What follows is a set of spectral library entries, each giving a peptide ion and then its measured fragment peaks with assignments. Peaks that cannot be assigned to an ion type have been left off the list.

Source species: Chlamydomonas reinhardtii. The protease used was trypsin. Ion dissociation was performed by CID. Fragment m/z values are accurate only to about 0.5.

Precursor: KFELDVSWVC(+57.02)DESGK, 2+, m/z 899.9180
633.37 24 "b5"
695.30 30 "y6"
732.40 29 "b6"
794.35 39 "y7"
819.44 22 "b7"
980.46 39 "y8"
1005.62 21 "b8"
1067.47 100 "y9"
1068.52 31 "y9+i"
1104.59 29 "b9"
1166.57 58 "y10"
1167.56 24 "y10+i"
1281.60 38 "y11"
1379.69 22 "b11"
1394.66 26 "y12"
1523.69 26 "y13"
1670.76 27 "y14"
Confidence in the match: confident

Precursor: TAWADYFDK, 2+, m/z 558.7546
173.29 7 "b2"
473.04 99 "y7^2"
550.02 18 "prec-H2O^2"
572.22 8 "y4"
687.35 21 "y5"
688.43 10 "y5+i"
758.37 49 "y6"
759.43 20 "y6+i"
944.45 100 "y7"
945.38 56 "y7+i"
Confidence in the match: confident

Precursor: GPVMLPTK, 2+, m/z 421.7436
155.09 16 "b2"
226.23 10 "a3"
254.14 20 "b3"
344.60 7 "y6^2"
345.25 30 "y3"
357.21 20 "a4"
385.18 14 "b4"
393.29 18 "y7^2"
412.54 36 "prec-H2O^2"
458.28 37 "y4"
459.25 9 "y4+i"
498.23 20 "b5"
499.32 7 "b5+i"
589.31 100 "y5"
590.25 29 "y5+i"
688.35 54 "y6"
689.32 18 "y6+i"
Confidence in the match: confident

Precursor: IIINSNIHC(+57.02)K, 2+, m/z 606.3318
199.11 16 "a2"
227.16 16 "b2"
307.16 15 "y2"
444.25 20 "y3"
493.38 100 "y8^2"
549.92 23 "y9^2"
597.14 40 "prec-H2O^2"
671.41 14 "y5"
758.27 26 "y6"
872.43 57 "y7"
873.40 20 "y7+i"
905.51 25 "b8"
968.42 13 "y8-NH3"
985.51 78 "y8"
986.50 36 "y8+i"
1065.70 11 "b9"
Confidence in the match: confident

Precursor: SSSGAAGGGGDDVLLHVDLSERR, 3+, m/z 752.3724
461.25 4 "b6"
694.68 17 "y21^3 or b22^3"
726.58 6 "y12^2"
840.87 7 "y15^2"
869.72 30 "y16^2"
898.19 100 "y17^2"
933.71 66 "y18^2"
969.19 10 "y19^2"
997.77 13 "y20^2"
Confidence in the match: confident